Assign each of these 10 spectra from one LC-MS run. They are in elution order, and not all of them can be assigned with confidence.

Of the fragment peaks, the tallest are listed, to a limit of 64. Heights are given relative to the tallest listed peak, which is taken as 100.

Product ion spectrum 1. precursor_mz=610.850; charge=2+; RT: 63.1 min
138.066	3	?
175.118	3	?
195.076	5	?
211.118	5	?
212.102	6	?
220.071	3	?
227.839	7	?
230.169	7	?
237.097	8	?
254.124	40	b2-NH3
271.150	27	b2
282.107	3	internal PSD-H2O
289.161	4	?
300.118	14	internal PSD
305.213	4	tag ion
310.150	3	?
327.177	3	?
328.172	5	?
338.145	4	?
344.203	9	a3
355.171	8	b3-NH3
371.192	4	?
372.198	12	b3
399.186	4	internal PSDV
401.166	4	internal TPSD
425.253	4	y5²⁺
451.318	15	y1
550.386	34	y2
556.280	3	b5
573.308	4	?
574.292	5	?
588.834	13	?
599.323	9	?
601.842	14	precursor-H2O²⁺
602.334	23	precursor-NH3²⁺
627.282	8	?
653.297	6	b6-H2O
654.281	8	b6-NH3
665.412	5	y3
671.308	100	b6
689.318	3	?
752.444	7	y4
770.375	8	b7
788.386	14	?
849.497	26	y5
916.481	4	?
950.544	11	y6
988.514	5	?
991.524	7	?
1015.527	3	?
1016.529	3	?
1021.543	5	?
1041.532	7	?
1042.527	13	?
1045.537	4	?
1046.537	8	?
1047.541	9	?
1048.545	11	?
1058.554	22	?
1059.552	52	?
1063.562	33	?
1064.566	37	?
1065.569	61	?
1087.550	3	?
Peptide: NRTPSDVK(+304.21)
How sure: firm
Intensity explained: 49%
Bond coverage: 6 of 7

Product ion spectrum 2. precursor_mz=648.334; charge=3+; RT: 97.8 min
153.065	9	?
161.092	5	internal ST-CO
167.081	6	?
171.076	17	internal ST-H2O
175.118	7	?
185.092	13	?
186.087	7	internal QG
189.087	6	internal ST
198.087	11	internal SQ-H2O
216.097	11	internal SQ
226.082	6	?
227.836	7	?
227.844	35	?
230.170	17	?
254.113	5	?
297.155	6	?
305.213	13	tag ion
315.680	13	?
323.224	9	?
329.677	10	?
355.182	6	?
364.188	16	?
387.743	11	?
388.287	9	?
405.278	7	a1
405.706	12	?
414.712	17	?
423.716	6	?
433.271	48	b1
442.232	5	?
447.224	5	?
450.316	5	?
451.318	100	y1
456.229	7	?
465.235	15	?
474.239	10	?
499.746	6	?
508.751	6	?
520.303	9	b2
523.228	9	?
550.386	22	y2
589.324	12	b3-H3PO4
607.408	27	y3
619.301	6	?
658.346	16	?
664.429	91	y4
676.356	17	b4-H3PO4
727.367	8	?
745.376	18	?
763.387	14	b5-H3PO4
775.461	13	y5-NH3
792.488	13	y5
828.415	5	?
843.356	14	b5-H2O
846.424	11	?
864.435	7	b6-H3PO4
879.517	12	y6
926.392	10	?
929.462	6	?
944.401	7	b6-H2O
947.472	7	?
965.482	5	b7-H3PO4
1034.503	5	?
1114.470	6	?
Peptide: (+304.21)-QSS(+79.97)SSTTSQGGVK(+304.21) isolated at M+1
How sure: fair
Alternative assignments: (+304.21)-QSSS(+79.97)STTSQGGVK(+304.21) isolated at M+1 (speculative)
Too few site-determining ions to place the modification firmly.
Organism: Homo sapiens

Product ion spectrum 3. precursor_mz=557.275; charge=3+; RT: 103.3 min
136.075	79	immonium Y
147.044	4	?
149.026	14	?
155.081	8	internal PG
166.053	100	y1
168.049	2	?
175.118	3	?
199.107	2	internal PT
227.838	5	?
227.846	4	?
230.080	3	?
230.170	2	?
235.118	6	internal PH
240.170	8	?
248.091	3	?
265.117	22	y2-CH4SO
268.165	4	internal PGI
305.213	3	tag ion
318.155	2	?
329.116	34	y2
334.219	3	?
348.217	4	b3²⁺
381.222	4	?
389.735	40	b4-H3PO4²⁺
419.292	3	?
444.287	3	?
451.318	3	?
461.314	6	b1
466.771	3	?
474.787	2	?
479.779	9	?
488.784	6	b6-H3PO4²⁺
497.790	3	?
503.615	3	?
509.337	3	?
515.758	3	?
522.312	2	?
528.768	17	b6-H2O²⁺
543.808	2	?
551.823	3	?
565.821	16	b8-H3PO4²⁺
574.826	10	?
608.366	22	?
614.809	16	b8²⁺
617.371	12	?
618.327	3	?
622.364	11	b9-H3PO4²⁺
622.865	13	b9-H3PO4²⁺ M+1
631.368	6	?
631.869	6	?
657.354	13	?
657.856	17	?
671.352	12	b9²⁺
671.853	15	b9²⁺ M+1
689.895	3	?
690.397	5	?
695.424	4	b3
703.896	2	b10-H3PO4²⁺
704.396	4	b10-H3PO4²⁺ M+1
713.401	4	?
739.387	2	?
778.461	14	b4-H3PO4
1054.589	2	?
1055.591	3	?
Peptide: (+304.21)-RPHT(+79.97)PTPGIYM(+15.99)
How sure: firm
Intensity explained: 68%
Bond coverage: 5 of 10
Organism: Homo sapiens

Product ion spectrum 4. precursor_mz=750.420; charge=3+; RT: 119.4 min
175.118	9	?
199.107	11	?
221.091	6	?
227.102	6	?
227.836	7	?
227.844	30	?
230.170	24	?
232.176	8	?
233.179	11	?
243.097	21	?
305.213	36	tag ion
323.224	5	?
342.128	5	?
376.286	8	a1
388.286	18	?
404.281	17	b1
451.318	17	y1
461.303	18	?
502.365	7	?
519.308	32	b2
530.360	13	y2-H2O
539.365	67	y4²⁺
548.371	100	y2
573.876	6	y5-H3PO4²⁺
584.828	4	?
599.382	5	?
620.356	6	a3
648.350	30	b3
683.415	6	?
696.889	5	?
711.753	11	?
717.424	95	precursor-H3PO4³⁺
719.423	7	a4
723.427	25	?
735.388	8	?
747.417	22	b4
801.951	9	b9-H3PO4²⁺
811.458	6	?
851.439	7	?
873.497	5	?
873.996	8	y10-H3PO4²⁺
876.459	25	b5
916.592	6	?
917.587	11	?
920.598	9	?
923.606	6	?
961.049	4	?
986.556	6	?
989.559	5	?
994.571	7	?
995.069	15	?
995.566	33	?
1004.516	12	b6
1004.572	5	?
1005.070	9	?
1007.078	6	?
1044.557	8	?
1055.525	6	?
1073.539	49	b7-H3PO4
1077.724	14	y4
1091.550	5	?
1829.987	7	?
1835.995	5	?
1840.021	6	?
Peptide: (+304.21)-VDEVEQS(+79.97)PK(+304.21)PK(+304.21) isolated at M+1
How sure: firm
Intensity explained: 57%
Bond coverage: 9 of 10

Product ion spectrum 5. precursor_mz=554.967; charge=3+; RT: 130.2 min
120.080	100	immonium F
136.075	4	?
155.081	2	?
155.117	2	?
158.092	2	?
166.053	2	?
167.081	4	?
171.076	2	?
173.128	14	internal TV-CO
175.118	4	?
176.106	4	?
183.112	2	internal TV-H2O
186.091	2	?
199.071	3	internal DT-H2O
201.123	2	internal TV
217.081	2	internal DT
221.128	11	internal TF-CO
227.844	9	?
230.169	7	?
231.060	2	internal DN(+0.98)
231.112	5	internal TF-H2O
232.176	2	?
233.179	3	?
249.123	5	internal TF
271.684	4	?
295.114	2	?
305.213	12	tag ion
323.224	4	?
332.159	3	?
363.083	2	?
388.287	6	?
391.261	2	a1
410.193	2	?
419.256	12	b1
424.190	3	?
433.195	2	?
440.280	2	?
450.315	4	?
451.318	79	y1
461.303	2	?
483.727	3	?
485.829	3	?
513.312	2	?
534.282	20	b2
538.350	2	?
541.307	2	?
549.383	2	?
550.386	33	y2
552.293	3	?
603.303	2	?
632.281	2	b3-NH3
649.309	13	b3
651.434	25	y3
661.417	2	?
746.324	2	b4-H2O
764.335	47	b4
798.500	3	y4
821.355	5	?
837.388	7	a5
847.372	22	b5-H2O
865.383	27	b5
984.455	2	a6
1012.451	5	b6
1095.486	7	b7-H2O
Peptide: (+304.21)-NDN(+0.98)DTFTVK(+304.21)
How sure: firm
Intensity explained: 81%
Bond coverage: 8 of 8

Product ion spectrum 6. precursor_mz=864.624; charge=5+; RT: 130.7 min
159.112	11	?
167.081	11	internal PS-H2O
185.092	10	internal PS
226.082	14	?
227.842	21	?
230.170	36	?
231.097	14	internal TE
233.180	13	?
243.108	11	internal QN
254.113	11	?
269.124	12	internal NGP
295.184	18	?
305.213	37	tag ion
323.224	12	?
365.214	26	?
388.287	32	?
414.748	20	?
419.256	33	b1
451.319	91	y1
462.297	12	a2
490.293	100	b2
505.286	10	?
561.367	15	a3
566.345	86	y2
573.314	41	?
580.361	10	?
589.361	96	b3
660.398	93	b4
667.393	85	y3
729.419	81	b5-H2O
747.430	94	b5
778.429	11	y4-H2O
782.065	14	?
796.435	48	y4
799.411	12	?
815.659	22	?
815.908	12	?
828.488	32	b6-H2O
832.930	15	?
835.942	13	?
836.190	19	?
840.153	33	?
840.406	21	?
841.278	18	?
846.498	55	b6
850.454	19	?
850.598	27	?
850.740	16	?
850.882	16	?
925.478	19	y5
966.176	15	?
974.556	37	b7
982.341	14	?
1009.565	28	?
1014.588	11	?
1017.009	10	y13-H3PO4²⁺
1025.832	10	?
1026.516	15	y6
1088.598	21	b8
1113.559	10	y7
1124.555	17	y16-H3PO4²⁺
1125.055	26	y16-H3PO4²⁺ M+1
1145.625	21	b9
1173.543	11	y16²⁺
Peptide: (+304.21)-NAVASVQNGPGGGPSSSSIGSASK(+304.21)SDES(+79.97)STEETDK(+304.21) isolated at M+2
How sure: tentative
Alternative assignments: (+304.21)-NAVASVQNGPGGGPSSSSIGSASK(+304.21)S(+79.97)DESSTEETDK(+304.21) isolated at M+2 (speculative); (+304.21)-NAVASVQNGPGGGPSSSSIGSAS(+79.97)K(+304.21)SDESSTEETDK(+304.21) isolated at M+2 (speculative); (+304.21)-NAVASVQNGPGGGPSSSSIGSASK(+304.21)SDESS(+79.97)TEETDK(+304.21) isolated at M+2 (speculative)
Too few site-determining ions to place the modification firmly.
Organism: Homo sapiens

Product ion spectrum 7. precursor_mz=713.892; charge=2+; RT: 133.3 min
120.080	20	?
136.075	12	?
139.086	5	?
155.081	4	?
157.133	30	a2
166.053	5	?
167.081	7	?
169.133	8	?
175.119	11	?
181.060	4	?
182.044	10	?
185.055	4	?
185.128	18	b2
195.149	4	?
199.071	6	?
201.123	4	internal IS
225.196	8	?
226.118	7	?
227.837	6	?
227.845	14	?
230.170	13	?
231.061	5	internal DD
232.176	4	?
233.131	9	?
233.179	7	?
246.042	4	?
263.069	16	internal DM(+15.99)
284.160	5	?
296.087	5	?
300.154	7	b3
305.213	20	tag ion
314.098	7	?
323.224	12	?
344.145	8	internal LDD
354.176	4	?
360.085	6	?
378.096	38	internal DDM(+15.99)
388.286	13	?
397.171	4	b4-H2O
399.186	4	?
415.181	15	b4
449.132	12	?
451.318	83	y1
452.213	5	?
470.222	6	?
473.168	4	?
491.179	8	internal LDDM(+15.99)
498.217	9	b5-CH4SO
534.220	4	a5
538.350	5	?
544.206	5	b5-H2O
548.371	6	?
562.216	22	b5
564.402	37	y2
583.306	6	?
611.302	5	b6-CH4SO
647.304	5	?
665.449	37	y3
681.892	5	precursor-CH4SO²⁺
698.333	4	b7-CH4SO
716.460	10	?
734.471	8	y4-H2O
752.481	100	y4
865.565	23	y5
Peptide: ALDDM(+15.99)ISTLK(+304.21)
How sure: firm
Intensity explained: 64%
Bond coverage: 8 of 9
Organism: Homo sapiens

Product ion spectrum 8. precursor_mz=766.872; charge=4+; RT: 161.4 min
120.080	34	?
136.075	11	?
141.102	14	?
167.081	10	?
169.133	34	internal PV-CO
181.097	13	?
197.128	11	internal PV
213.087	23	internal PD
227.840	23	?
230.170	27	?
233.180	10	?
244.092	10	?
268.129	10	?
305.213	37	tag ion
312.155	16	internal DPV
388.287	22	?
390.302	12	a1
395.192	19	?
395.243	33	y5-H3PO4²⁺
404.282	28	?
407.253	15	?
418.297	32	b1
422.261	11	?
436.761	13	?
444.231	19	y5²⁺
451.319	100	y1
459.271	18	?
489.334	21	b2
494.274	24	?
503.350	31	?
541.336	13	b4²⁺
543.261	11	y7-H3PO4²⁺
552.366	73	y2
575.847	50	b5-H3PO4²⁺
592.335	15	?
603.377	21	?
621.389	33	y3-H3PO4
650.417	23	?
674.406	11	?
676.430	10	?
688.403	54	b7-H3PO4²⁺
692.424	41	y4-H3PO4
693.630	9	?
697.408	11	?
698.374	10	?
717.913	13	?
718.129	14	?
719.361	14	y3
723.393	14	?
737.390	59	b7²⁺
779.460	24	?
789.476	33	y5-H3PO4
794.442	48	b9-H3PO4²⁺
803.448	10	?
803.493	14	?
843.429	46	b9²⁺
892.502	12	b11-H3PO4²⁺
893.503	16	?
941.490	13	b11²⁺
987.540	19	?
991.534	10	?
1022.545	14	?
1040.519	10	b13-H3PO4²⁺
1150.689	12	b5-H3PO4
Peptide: (+304.21)-IAC(+57.02)K(+304.21)S(+79.97)PQPDPVDT(+79.97)PAS(+79.97)TK(+304.21)
How sure: firm
Intensity explained: 59%
Bond coverage: 10 of 17
Organism: Homo sapiens

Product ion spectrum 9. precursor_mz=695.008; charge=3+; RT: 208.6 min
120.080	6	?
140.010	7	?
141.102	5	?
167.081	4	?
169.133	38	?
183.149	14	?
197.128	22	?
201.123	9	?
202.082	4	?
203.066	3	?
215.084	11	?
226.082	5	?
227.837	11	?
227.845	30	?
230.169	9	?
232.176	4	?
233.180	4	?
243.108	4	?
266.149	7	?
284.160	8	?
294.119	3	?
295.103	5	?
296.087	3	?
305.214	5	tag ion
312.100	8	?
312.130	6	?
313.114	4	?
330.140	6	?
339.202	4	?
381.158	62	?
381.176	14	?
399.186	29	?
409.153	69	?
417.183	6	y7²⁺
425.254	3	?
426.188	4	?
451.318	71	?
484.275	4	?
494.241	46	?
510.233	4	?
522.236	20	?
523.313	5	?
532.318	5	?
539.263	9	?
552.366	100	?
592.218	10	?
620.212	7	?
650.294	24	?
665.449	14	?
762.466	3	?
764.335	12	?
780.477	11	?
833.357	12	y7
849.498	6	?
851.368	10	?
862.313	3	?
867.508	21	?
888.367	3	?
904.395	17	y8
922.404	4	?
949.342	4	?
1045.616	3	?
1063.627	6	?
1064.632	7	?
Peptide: (+304.21)-RSLTVSDDAESSEPER isolated at M+1
How sure: tentative

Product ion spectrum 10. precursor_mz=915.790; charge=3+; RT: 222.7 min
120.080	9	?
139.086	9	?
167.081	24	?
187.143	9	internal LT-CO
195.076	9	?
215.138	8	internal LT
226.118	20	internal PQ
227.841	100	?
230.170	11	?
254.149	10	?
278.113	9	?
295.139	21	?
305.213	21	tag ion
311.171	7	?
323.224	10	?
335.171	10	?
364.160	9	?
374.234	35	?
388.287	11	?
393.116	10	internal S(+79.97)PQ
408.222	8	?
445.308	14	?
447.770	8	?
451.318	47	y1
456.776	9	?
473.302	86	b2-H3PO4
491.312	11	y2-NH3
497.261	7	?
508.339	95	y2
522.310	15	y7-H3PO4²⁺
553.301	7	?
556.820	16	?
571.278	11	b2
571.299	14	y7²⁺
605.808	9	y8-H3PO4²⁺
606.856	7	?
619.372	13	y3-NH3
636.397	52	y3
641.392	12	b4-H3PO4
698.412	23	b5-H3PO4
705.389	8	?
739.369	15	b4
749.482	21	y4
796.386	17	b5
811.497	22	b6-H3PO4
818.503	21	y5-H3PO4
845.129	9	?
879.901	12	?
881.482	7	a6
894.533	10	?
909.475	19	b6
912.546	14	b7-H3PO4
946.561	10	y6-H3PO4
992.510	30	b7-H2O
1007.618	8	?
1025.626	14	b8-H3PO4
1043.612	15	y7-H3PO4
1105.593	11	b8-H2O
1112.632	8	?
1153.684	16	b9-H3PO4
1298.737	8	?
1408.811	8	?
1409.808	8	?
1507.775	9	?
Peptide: (+304.21)-S(+79.97)VPAGLTLQSVS(+79.97)PQS(+79.97)LQGK(+304.21)
How sure: good
Intensity explained: 61%
Bond coverage: 9 of 18
Organism: Homo sapiens

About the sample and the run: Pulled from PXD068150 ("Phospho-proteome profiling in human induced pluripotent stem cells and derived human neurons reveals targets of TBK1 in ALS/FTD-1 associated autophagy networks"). The sample was taken from Homo sapiens. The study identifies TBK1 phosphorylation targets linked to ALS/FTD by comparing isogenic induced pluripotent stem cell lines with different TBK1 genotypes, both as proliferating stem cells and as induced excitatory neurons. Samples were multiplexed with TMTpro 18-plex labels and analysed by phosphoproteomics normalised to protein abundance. Sample conditions: method: TMTpro 18-plex, Orbitrap HCD MS2. Cleaved with trypsin. Fragmentation method: HCD.